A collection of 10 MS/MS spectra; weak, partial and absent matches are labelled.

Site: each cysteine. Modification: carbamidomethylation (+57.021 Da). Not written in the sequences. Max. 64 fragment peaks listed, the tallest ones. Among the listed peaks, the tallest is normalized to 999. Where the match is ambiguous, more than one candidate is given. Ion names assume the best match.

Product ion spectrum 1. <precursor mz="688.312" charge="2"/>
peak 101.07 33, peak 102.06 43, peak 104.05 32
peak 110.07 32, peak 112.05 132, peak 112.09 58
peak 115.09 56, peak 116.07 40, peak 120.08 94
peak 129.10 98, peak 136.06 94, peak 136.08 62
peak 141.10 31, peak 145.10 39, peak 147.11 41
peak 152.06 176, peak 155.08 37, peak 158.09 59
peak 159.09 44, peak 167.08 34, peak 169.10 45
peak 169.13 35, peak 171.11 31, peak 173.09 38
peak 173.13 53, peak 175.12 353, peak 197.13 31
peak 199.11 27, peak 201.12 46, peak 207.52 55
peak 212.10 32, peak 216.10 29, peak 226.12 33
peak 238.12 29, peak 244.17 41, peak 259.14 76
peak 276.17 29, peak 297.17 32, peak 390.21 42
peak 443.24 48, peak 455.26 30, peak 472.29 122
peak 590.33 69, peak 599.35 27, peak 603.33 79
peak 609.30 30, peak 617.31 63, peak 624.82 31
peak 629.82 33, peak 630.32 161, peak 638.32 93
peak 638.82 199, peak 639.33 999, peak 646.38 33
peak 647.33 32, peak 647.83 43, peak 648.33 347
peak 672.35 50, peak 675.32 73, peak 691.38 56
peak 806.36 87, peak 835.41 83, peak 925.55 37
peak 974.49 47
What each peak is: 639.33 precursor-H3PO4^2+, 175.12 y1, 472.29 y4, 806.36 b7-H3PO4, 835.41 y7-H3PO4, 603.33 y5, 259.14 a3, 675.32 b6-H3PO4, 136.08 Y immonium, 158.09 y1-NH3, 112.09 R-NH3 immonium, 173.13 VT-CO internal, 672.35 y6-H3PO4, 443.24 b4, 201.12 VT internal, 145.10 a2, 173.09 b2, 155.08 b2-H2O, 169.13 PV-CO internal, 104.05 M immonium, 197.13 PV internal, 455.26 y4-NH3, 276.17 y2, 216.10 TN internal
First choice: ATNRYS[+79.9663]MPVTR
Assignment confidence: 99%
Lower-ranked matches: none close
Neutral mass: 1374.609 Da

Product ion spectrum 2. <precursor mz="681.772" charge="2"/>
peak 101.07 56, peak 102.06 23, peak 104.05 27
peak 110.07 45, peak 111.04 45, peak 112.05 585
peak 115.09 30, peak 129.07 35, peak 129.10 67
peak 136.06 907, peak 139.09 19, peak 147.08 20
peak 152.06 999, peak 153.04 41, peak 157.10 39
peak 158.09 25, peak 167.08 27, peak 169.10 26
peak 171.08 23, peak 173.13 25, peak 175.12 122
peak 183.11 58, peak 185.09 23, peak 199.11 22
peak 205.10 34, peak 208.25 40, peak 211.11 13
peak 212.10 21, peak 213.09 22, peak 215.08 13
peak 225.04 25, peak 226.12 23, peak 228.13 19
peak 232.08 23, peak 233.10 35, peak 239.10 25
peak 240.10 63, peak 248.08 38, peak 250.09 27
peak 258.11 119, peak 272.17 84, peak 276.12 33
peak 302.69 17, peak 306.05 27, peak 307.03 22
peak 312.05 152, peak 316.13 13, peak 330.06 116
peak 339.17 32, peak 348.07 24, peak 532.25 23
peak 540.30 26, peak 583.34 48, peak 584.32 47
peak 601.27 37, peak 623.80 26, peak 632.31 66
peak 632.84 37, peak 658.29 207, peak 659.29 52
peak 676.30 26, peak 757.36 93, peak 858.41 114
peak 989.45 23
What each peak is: 658.29 y6-H3PO4, 175.12 y1, 258.11 b3-H2O, 858.41 y8-H3PO4, 757.36 y7-H3PO4, 659.29 y6-H3PO4 isotope, 601.27 y5-H3PO4, 276.12 b3, 104.05 M immonium, 158.09 y1-NH3, 102.06 E immonium, 532.25 y4, 989.45 y9-H3PO4, 147.08 a2
First choice: SSTMTVGS[+79.9663]NNER
Assignment confidence: 80%
Lower-ranked matches: SSTMT[+79.9663]VGSNNER [15%]
Neutral mass: 1361.529 Da

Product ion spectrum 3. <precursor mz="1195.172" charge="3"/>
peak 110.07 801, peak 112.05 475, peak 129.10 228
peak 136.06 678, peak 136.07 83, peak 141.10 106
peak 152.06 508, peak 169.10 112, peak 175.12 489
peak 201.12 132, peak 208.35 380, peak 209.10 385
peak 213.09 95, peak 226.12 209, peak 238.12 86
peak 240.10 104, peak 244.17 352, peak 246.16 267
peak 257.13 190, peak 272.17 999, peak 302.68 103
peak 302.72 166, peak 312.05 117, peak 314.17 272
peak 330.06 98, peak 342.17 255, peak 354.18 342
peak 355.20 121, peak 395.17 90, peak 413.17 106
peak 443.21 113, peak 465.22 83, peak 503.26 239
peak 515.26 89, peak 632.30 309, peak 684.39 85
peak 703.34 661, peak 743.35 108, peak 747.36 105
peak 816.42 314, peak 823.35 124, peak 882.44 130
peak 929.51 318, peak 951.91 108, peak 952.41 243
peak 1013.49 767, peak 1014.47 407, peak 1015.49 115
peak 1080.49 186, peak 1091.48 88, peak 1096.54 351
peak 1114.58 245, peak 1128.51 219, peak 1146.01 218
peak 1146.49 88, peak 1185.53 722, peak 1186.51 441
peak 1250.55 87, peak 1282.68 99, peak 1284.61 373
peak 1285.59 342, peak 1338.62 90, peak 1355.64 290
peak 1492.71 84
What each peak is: no ion series assigned
First choice: no peptide assigned
Neutral mass: 3582.494 Da

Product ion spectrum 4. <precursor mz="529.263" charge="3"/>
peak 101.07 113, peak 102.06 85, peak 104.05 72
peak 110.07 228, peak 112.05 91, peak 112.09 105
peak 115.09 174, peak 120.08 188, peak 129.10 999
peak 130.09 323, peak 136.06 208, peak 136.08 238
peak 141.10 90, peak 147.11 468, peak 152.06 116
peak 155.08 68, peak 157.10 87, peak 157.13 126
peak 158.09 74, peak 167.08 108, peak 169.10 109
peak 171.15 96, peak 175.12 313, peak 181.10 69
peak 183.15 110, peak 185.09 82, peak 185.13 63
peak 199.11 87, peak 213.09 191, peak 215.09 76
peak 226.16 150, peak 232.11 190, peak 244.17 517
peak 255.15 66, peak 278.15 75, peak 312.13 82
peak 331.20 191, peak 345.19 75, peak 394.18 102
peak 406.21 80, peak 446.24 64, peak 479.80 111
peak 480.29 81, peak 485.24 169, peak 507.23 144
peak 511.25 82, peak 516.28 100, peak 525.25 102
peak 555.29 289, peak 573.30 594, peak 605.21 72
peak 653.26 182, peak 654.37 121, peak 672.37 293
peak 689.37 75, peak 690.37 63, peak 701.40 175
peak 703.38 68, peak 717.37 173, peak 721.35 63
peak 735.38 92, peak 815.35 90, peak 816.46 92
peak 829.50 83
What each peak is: 129.10 y1-H2O, 573.30 y6, 244.17 y2, 147.11 y1, 130.09 y1-NH3, 672.37 y7, 555.29 y6-H2O, 110.07 H immonium, 331.20 y3, 717.37 b7-H3PO4, 226.16 y2-H2O, 101.07 Q immonium, 516.28 y5, 815.35 b7, 157.10 y3-H2O^2+, 605.21 b5
First choice: VNSHS[+79.9663]PLVVGGQSPK
Assignment confidence: 80%
Lower-ranked matches: VNS[+79.9663]HSPLVVGGQSPK [20%]
Neutral mass: 1584.767 Da

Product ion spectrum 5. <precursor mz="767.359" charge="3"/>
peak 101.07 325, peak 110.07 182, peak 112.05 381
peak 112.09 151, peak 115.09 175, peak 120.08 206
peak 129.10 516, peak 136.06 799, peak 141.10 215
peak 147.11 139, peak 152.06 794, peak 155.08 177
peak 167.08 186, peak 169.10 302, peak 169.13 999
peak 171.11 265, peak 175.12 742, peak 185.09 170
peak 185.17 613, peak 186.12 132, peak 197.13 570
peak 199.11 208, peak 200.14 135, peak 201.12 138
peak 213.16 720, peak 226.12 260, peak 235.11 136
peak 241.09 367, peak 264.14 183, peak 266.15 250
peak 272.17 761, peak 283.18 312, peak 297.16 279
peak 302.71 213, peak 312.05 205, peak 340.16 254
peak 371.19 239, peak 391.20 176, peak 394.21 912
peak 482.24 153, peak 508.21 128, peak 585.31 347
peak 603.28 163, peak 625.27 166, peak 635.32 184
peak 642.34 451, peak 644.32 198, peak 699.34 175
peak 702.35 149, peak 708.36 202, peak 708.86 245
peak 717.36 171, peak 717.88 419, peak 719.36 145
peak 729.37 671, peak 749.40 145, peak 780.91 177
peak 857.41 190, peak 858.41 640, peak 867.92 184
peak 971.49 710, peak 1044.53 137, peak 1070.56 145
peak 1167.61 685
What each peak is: 394.21 PPAQ internal, 175.12 y1, 971.49 y9, 1167.61 y11, 729.37 y7, 858.41 y8, 241.09 b3-H2O, 585.31 y5, 101.07 Q immonium, 297.16 PAQ internal, 340.16 b4-H2O, 266.15 PPA internal, 780.91 y15^2+, 112.09 R-NH3 immonium, 1070.56 y10, 1044.53 y21-H3PO4^2+
First choice: NGSVSNT[+79.9663]PPAQPVLESGPQNAR
Assignment confidence: 45%
Lower-ranked matches: NGS[+79.9663]VSNTPPAQPVLESGPQNAR [30%]; NGSVS[+79.9663]NTPPAQPVLESGPQNAR [10%]
Neutral mass: 2299.055 Da

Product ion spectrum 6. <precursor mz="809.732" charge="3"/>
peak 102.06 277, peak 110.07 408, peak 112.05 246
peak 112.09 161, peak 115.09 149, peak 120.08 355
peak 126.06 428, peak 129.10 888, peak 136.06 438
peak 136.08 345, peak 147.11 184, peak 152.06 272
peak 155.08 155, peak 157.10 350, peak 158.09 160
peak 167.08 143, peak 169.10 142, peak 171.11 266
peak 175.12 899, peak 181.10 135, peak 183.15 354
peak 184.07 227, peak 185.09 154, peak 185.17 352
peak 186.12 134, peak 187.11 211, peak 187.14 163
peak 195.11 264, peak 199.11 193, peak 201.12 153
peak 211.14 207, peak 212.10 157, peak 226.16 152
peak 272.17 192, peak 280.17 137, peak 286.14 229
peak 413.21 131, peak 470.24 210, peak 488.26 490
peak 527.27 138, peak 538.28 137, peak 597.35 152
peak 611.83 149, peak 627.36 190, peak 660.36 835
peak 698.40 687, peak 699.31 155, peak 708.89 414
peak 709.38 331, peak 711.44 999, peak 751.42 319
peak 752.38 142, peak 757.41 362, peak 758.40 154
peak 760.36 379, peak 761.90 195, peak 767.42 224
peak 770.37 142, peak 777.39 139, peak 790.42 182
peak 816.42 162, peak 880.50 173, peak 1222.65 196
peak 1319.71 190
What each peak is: no ion series assigned
First choice: unassigned
Neutral mass: 2426.174 Da

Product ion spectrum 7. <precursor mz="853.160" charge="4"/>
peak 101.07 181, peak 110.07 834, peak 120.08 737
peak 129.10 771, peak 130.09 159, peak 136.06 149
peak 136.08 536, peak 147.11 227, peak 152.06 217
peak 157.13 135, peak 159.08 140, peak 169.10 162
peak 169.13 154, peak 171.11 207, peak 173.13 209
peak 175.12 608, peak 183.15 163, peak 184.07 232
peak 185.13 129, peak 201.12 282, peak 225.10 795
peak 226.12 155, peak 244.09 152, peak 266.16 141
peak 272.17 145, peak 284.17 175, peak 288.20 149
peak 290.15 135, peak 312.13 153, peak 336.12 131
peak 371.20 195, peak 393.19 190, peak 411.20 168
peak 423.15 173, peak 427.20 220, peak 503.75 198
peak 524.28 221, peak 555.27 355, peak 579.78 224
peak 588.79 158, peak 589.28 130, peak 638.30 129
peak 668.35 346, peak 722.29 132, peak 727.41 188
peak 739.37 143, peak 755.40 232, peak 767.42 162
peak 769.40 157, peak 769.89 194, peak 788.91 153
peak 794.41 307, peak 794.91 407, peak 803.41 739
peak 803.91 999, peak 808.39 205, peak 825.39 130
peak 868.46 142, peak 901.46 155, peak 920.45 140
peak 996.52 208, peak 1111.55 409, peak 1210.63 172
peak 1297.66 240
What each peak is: no ion series assigned
First choice: no confident match
Neutral mass: 3408.611 Da

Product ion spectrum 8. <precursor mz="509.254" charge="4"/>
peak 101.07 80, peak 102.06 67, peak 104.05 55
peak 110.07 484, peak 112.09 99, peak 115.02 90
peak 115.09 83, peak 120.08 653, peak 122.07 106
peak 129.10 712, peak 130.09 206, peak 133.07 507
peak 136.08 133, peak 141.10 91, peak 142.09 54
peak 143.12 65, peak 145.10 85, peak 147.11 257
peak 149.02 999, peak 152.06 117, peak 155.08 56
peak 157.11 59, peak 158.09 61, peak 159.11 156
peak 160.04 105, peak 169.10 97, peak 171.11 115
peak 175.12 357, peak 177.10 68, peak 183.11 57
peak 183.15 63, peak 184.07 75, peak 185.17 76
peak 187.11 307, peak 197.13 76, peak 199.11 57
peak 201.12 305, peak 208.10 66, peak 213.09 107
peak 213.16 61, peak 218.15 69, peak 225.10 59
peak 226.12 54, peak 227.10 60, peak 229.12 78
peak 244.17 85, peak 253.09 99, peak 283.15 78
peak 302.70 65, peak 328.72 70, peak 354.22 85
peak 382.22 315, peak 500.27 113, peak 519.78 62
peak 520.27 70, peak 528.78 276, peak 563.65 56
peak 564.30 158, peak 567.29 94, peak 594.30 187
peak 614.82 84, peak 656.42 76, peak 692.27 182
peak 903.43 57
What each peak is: 129.10 y1-H2O, 382.22 b4-H3PO4, 528.78 y11^2+, 147.11 y1, 130.09 y1-NH3, 594.30 b6-H3PO4, 692.27 b6, 564.30 y12^2+, 500.27 y10^2+, 112.09 R-NH3 immonium, 244.17 y2, 614.82 y13^2+, 101.07 Q immonium, 283.15 b3-H3PO4, 656.42 y5, 328.72 y5^2+, 520.27 y11-NH3^2+, 519.78 y11-H2O^2+
First choice: RGS[+79.9663]VPDLTAGGGGGDKRQPK selected as M+1
Assignment confidence: 99%
Lower-ranked matches: none close
Neutral mass: 2032.987 Da (M+1 peak)

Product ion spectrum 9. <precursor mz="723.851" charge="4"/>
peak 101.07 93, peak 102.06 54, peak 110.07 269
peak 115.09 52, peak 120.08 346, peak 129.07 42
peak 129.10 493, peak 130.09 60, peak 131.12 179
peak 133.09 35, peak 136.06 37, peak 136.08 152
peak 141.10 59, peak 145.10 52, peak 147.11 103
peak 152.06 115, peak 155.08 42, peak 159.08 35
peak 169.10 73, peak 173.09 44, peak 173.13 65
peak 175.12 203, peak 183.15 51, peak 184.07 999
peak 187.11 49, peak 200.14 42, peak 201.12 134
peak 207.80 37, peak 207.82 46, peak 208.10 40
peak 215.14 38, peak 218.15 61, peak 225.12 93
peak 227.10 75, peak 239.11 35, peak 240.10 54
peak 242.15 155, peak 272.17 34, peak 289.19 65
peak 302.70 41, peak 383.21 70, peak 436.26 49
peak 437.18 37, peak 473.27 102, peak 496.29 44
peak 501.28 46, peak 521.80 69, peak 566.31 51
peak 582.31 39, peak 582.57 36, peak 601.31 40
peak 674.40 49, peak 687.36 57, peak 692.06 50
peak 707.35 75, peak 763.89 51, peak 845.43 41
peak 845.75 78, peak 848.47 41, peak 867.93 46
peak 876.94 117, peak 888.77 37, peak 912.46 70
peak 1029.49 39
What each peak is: no ion series assigned
First choice: no peptide assigned
Neutral mass: 2891.375 Da

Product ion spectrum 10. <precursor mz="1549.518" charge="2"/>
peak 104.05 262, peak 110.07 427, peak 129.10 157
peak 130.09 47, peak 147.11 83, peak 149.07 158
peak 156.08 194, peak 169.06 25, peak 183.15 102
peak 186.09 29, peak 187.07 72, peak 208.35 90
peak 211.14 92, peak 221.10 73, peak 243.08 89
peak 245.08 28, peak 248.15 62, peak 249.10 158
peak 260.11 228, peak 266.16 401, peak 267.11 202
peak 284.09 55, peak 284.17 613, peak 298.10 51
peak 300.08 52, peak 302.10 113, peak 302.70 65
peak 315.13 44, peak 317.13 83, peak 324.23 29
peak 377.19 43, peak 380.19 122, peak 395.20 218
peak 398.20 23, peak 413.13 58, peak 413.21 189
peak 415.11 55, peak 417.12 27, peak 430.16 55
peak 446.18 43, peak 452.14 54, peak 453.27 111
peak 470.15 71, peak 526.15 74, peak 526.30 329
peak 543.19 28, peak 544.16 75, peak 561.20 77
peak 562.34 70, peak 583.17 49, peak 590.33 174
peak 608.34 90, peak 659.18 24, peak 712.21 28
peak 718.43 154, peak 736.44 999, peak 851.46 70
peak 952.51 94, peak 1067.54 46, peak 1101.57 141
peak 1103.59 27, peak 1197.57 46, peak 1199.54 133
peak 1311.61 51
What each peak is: 736.44 y6, 284.17 y2, 110.07 H immonium, 266.16 y2-H2O, 526.30 y4, 104.05 M immonium, 260.11 b2, 395.20 y3-H2O, 267.11 EH internal, 413.21 y3, 590.33 PILEH internal, 249.10 EH-H2O internal, 129.10 y1-H2O, 718.43 y6-H2O, 380.19 LEH internal, 302.10 GED internal, 453.27 PILE internal, 183.15 PI-CO internal, 952.51 y8, 211.14 PI internal, 243.08 b2-NH3, 317.13 b3, 147.11 y1, 561.20 b5, 187.07 GE internal, 851.46 y7, 284.09 GED-H2O internal, 430.16 QGED internal, 1311.61 y11, 130.09 y1-NH3, 1067.54 y9, 315.13 QGE internal, 446.18 b4, 186.09 QG internal, 324.23 PIL internal, 245.08 ED internal, 543.19 b5-H2O, 417.12 DGED internal, 169.06 GE-H2O internal
First choice: MQGEDGEDS[+79.9663]DDEDS[+79.9663]DDEDTDPILEHK selected as M+2
Assignment confidence: 99%
Lower-ranked matches: none close
Neutral mass: 3097.021 Da (M+2 peak)

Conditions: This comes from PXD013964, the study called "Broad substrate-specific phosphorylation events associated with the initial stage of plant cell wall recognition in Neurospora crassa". Biological source: Neurospora crassa. Instrument for these spectra: Q Exactive.